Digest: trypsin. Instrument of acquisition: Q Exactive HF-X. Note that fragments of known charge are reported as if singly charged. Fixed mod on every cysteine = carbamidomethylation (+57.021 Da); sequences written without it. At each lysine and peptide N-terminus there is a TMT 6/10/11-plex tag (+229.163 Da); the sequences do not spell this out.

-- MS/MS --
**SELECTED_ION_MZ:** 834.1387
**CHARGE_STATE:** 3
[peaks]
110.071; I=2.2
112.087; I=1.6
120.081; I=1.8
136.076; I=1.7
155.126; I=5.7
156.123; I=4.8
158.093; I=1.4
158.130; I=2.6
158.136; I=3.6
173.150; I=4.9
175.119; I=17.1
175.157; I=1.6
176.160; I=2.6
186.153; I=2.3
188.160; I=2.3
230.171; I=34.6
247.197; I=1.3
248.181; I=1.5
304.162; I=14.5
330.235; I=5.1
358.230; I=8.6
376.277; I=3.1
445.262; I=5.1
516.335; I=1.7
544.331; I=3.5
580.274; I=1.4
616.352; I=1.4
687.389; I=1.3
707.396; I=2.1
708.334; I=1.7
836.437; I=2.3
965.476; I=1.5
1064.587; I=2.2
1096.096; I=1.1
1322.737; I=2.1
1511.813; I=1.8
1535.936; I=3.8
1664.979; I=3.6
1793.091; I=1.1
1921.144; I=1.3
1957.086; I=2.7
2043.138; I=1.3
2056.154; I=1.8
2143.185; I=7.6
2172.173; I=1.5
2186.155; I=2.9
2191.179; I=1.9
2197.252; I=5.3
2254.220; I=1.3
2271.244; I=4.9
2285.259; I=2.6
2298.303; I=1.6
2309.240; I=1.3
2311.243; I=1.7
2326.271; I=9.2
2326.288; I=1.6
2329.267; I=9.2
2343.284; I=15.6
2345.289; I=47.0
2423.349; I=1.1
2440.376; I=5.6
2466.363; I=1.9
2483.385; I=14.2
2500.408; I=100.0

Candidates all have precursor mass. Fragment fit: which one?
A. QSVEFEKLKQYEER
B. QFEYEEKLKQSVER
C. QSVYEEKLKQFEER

It's C: QSVYEEKLKQFEER. The number of matched b and y ions is 10 for A, 6 for B and 20 for C.

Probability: 99%
Fragment assignments:
2500.408  precursor
230.171  intact tag
175.119  y1
304.162  y2
358.230  b1
2143.185  y13
2197.252  b12
445.262  b2
330.235  a1
1535.936  y8
1664.979  y9
544.331  b3
1957.086  y11
836.437  b5
1322.737  b7
707.396  b4
2056.154  y12
120.081  imm. F
516.335  a3
136.076  imm. Y
708.334  y5
112.087  imm. R-17
2298.303  a13
2326.288  b13
965.476  b6
158.093  y1-17
616.352  int EEK
580.274  y4
1921.144  b10
1793.091  b9